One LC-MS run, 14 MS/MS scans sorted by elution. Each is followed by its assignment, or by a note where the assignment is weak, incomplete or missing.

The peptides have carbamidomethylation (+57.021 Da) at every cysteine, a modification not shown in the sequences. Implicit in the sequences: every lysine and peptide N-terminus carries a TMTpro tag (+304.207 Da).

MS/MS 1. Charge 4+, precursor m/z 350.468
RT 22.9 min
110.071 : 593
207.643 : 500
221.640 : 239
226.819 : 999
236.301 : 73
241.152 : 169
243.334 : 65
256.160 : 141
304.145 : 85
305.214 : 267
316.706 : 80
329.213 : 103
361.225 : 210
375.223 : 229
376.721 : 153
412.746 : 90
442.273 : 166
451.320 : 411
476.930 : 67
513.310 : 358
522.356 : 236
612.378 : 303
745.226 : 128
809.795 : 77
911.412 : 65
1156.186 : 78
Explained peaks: none
What it could be: unknown
Neutral mass: 1397.843 Da

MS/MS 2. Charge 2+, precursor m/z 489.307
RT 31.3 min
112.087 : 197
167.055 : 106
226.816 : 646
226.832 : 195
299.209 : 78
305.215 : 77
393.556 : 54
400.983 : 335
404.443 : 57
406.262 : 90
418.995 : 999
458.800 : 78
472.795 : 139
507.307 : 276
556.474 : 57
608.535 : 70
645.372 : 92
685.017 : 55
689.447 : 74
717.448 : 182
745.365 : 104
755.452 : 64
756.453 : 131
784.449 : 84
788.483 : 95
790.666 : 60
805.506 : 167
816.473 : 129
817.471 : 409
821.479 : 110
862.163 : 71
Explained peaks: none
What it could be: no reliable match
Neutral mass: 976.599 Da

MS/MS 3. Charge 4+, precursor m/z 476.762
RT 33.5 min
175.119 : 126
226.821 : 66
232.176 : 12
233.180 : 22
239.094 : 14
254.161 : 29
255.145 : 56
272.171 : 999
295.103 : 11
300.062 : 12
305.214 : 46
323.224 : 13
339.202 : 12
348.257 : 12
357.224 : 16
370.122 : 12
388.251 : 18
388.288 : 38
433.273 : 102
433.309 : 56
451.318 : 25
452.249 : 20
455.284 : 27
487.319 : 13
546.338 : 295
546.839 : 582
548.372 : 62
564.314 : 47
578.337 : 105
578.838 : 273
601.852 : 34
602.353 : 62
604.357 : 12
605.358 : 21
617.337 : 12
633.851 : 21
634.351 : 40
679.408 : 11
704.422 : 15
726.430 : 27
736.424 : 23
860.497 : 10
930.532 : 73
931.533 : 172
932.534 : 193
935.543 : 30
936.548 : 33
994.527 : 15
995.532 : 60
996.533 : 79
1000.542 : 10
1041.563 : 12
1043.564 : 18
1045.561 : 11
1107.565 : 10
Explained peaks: none
What it could be: unknown
Neutral mass: 1903.019 Da

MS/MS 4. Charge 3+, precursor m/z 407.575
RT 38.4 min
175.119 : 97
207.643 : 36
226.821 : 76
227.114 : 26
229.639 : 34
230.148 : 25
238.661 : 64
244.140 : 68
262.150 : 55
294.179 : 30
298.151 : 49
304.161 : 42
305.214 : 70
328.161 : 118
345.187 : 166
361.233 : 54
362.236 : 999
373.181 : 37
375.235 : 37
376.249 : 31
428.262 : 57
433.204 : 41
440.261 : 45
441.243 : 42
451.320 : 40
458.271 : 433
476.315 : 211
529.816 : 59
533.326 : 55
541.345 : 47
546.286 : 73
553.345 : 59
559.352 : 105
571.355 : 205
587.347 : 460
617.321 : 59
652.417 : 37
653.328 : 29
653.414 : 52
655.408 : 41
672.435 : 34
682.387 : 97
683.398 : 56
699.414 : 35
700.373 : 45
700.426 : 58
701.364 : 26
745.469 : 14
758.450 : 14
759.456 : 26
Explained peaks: none
What it could be: unknown
Neutral mass: 1219.703 Da

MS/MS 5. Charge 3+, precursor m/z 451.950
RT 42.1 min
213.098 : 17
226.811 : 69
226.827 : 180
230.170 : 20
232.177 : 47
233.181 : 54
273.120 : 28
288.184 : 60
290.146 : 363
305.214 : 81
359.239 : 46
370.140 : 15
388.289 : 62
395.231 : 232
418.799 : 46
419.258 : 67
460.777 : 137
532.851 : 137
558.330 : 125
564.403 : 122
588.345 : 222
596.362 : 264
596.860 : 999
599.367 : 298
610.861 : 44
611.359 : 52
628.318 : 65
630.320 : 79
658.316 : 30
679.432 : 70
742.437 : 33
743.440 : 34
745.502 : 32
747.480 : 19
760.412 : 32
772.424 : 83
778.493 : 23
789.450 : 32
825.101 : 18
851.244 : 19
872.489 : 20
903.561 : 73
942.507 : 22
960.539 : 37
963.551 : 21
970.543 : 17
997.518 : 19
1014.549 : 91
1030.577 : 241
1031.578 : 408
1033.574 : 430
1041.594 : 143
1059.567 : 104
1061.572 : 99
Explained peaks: none
What it could be: unidentified
Neutral mass: 1352.828 Da

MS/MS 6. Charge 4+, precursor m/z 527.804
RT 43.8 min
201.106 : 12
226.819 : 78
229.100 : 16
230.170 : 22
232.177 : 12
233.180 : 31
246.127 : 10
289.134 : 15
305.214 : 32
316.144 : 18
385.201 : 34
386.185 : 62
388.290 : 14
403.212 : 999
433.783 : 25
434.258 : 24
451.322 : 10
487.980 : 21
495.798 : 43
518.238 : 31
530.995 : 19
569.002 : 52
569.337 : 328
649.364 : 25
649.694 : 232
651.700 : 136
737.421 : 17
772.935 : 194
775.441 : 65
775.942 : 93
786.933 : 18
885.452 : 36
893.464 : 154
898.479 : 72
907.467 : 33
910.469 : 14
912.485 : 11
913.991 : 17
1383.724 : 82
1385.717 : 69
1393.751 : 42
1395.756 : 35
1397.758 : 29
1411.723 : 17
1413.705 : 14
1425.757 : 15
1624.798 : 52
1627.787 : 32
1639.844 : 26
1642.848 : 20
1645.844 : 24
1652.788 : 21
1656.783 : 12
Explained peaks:
201.106  internal PM-CO
229.100  internal PM
289.134  y2-NH3
305.214  tag ion
385.201  y3-H2O
386.185  y3-NH3
403.212  y3
433.783  b2(2+)
434.258  b1
487.980  b4(3+)
518.238  y4
530.995  b5(3+)
569.337  b6(3+)
What it could be:
* EKYKEDPMR [75%]
Neutral mass: 2107.187 Da

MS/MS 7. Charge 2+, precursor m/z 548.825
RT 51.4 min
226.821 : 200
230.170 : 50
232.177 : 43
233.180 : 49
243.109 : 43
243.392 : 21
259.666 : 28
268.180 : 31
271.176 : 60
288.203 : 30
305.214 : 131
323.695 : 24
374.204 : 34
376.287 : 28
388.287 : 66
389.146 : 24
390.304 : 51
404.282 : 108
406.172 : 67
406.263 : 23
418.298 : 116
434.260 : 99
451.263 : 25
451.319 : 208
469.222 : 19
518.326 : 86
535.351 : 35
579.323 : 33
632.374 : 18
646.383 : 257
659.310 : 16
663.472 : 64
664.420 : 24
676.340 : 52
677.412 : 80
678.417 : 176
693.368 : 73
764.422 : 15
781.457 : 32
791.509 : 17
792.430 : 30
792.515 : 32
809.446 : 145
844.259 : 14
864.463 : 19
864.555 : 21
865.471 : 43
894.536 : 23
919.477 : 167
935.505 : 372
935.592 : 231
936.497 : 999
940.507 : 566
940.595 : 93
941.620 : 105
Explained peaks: none
What it could be: not identified
Neutral mass: 1095.635 Da

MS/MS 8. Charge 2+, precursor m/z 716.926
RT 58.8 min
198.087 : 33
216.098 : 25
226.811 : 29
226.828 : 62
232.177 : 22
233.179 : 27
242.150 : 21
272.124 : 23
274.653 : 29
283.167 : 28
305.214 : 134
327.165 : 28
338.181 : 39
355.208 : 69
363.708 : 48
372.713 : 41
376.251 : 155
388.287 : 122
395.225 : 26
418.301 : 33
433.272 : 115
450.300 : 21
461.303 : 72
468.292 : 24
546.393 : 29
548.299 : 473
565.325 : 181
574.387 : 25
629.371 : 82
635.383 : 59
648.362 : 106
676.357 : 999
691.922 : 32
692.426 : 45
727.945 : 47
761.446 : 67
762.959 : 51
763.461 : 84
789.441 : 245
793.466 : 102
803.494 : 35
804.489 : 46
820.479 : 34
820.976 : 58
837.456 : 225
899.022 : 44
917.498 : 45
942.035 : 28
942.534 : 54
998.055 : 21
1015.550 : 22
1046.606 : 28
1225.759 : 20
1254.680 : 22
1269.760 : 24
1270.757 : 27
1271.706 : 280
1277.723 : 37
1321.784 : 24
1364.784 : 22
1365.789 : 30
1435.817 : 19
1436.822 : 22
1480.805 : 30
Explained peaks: none
What it could be: unassigned
Neutral mass: 1431.837 Da

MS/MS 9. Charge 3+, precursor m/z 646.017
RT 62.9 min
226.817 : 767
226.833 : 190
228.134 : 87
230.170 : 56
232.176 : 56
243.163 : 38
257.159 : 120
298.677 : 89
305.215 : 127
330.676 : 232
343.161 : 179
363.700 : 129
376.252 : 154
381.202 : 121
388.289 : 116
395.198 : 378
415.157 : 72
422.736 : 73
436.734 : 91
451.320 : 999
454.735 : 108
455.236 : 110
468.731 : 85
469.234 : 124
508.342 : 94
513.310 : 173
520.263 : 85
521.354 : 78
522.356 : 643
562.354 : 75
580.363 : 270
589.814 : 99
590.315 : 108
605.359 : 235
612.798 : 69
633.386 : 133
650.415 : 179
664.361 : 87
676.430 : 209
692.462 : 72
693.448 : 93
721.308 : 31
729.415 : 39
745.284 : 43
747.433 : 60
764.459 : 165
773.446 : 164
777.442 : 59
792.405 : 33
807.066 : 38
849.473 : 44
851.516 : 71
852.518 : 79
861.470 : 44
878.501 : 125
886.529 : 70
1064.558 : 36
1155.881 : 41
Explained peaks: none
What it could be: no confident match
Neutral mass: 1935.029 Da

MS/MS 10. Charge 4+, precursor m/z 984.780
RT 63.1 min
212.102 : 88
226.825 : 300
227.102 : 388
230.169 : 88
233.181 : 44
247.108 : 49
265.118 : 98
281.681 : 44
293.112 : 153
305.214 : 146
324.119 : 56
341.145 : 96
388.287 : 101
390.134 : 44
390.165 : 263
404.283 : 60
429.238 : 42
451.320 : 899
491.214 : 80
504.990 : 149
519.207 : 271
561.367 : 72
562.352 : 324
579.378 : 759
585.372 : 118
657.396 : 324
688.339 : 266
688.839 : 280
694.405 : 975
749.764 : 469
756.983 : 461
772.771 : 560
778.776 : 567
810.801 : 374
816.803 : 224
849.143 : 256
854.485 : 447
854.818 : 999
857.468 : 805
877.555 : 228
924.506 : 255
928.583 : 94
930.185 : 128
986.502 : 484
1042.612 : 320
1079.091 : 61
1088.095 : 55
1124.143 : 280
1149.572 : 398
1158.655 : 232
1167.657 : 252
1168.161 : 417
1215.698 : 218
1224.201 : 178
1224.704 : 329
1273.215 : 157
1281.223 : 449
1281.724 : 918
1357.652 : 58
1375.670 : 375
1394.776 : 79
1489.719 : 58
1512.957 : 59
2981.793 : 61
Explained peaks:
212.102  internal NP
227.102  internal PE
265.118  internal EY-CO
281.681  y2-NH3(2+)
293.112  internal EY
305.214  tag ion
341.145  internal NPE
390.165  internal PEY
404.283  b1
429.238  y4(2+)
451.320  y1
504.990  b5(3+)
519.207  internal PEYE
561.367  y2-H2O
562.352  y2-NH3
579.378  y2
585.372  b7(3+)
657.396  b9(3+)
688.339  y8(2+)
688.839  y8(2+) iso1
694.405  y3
749.764  b11(3+)
756.983  b5(2+)
778.776  b12(3+)
854.485  b14(3+)
854.818  b14(3+) iso1
857.468  y4
877.555  b7(2+)
986.502  y5
1042.612  b10(2+)
1124.143  b11(2+)
1149.572  y6
1158.655  b12-H2O(2+)
1167.657  b12(2+)
1168.161  b12(2+) iso1
1215.698  b13-NH3(2+)
1224.201  b13(2+)
1224.704  b13(2+) iso1
1281.223  b14(2+)
1281.724  b14(2+) iso1
1357.652  y8-H2O
1375.670  y8
1489.719  y9
1512.957  b5
What it could be:
* VKKEDIQTDNYSLNPEYEYDQK [99%]
Taxon: Bdellovibrio bacteriovorus; Neutral mass: 3935.091 Da

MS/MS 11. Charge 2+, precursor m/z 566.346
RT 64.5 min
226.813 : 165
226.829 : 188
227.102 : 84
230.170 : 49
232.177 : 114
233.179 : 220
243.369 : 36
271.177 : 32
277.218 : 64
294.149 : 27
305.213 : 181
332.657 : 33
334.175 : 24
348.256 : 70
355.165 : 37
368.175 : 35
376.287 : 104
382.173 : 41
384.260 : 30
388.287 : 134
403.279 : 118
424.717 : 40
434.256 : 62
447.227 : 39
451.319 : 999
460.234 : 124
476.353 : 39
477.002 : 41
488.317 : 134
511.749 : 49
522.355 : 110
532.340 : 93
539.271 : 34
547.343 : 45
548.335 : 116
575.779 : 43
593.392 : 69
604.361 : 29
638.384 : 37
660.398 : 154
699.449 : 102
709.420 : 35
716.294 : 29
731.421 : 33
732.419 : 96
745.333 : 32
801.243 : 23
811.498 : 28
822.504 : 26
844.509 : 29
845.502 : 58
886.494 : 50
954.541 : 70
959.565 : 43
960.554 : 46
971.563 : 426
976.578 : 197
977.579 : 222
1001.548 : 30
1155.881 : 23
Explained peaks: none
What it could be: no peptide assigned
Neutral mass: 1130.677 Da

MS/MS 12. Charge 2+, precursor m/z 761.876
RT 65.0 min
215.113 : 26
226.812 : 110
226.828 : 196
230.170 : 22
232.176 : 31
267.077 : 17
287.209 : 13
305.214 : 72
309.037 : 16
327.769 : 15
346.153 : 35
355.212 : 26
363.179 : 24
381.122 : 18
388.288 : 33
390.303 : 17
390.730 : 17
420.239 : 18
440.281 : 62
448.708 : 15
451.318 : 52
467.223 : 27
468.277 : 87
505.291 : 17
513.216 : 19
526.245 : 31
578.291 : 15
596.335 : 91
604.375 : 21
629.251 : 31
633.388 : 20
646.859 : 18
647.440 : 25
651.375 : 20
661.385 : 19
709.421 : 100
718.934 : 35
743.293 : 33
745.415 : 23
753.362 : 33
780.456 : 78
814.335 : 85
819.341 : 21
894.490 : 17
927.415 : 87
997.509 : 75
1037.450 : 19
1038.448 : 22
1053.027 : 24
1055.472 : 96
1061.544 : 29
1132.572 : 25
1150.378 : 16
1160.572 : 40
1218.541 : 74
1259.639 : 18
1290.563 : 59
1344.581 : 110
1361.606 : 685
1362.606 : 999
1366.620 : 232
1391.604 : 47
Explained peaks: none
What it could be: no confident match
Neutral mass: 1521.737 Da

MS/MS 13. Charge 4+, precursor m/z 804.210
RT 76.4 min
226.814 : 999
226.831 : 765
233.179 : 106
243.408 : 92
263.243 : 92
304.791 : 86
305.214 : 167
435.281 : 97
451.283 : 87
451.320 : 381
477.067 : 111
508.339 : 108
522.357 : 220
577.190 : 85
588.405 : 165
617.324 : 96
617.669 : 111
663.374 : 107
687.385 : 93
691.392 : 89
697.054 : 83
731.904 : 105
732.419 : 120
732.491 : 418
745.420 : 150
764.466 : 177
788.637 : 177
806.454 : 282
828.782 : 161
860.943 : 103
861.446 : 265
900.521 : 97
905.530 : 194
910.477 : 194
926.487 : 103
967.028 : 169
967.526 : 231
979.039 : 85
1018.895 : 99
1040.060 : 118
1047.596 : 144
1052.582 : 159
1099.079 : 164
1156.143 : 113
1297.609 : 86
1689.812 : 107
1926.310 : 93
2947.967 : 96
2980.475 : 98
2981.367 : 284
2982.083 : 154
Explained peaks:
305.214  tag ion
435.281  y5(2+)
451.320  y1
522.357  y2
731.904  b8(2+)
732.491  y4
860.943  b10(2+)
910.477  b11(2+)
967.028  b12(2+)
967.526  b12(2+) iso1
What it could be:
* TKTGYSTDEEVLLGLEHPIAK [90%]
Taxon: Bdellovibrio bacteriovorus; Neutral mass: 3212.811 Da

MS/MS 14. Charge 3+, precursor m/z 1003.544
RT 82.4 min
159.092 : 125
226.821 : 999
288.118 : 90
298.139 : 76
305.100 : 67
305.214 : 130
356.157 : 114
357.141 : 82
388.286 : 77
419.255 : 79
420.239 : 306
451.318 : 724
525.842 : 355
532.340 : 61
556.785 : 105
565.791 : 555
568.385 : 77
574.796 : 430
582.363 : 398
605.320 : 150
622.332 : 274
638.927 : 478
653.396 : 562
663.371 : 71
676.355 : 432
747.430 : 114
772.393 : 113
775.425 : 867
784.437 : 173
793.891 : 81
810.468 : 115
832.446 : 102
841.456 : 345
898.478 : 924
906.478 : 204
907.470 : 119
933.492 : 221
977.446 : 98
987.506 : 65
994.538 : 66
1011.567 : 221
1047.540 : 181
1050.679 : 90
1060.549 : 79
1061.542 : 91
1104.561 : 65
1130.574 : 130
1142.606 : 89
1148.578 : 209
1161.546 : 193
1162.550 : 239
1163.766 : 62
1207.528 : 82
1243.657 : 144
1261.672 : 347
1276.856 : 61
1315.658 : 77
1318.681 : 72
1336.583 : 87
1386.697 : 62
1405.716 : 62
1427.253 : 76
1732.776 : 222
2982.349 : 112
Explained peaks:
305.214  tag ion
525.842  b4(2+)
638.927  b6(2+)
977.446  y9
1050.679  b4
1163.766  b5
1207.528  y11
1276.856  b6
1336.583  y12
1732.776  y16
What it could be:
* KALEIIPAEVETEASGNMNLDR [90%]
Taxon: Bdellovibrio bacteriovorus; Neutral mass: 3007.610 Da

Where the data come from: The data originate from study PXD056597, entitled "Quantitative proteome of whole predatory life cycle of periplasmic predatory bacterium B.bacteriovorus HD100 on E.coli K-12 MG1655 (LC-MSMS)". Material from Bdellovibrio bacteriovorus HD100 was analysed. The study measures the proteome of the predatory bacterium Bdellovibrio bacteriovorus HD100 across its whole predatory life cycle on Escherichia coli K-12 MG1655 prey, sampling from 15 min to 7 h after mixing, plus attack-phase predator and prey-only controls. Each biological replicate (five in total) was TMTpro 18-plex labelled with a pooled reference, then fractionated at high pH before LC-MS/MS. The sample: strain: HD100 and K-12 MG1655; material: cell pellet; genotype: wild type; medium: Ca/HEPES buffer. Protease: trypsin. Instrument for these spectra: Orbitrap Fusion Lumos.